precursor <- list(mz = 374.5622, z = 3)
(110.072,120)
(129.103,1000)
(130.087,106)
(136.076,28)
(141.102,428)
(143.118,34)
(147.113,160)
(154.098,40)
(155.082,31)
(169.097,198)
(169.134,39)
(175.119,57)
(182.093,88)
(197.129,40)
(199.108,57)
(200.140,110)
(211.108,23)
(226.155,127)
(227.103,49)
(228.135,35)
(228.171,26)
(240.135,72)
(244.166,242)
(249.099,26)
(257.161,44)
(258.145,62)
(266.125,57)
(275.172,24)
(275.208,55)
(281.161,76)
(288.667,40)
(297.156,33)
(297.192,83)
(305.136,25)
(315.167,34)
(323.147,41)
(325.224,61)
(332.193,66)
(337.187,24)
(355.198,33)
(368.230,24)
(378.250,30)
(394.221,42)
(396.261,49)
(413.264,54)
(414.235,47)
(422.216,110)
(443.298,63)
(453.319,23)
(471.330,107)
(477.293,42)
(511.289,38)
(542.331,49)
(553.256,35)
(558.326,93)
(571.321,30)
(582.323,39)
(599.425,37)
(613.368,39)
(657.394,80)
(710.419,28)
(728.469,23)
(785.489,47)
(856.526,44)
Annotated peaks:
y1 +K 147.113
y2 +P 244.166
y4 +AK 443.298
y5 +D 558.326
y6 +V 657.394
y7 +K 785.489
y8 +A 856.526
y9^2+ +P 477.293
b2 +PA 169.097
b4 +PA 337.187
y1-H2O 129.103
y1-NH3 130.087
y2-H2O 226.155
a2 141.102
int APA 240.135
int PAK 297.192
int DAK 315.167
int APAK 368.230
int PAKV 396.261
int AKVD 414.235
int PAKVD 511.289
int PAKVDA 582.323
First choice: PAPAKVDAKPK
Assignment confidence: near certain, 99%
Modifications: none
Elemental formula: C51H88N14O14
Explained intensity: 60%
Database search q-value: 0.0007
Protein's organism: Mus musculus
Residues the ladder does not order: P1-A2, A8-K9

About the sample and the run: Source organism: Mus musculus. Digestion protease: trypsin. Recorded with HCD fragmentation (instrument: Q Exactive HF).